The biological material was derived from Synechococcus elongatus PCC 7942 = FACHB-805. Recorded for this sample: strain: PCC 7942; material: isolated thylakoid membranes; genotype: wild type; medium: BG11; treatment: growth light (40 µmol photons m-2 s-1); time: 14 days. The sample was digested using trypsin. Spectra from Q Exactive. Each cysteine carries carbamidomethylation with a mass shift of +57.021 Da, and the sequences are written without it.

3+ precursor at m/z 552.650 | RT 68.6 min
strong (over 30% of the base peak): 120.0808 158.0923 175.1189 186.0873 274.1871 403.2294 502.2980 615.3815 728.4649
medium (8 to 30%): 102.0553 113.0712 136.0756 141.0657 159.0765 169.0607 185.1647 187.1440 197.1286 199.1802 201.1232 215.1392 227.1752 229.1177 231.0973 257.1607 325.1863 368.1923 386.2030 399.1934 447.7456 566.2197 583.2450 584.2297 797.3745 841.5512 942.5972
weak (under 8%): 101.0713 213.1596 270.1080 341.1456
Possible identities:
#1 NAGTEAGITLLLVEVR (firm, 99%)
Chemical formula: C72H126N20O24
Theoretical neutral mass: 1654.9254 Da
Cleavages seen: 9 of 15
Precursor neutral mass: 1654.928 Da
Residues whose order the peaks leave open: N1-A2, G3-I8
Peaks accounted for: 615.3815 (y5) | 502.2980 (y4) | 274.1871 (y2) | 728.4649 (y6) | 158.0923 (a2) | 175.1189 (y1) | 186.0873 (b2) | 403.2294 (y3) | 187.1440 (int(IT-CO)) | 942.5972 (y8) | 199.1802 (int(LL-CO)) | 141.0657 (int(GT-H2O)) | 257.1607 (y2-NH3) | 229.1177 (int(VE)) | 185.1647 (int(LV-CO)) | 841.5512 (y7) | 227.1752 (int(LL)) | 215.1392 (int(IT)) | 201.1232 (int(VE-CO)) | 584.2297 (b7-NH3) | 797.3745 (b9-H2O) | 102.0553 (immonium E) | 159.0765 (int(GT)) | 169.0607 (b2-NH3) | 386.2030 (y3-NH3) | 583.2450 (b7-H2O) | 197.1286 (int(IT-H2O)) | 231.0973 (int(TE)) | 213.1596 (int(LV))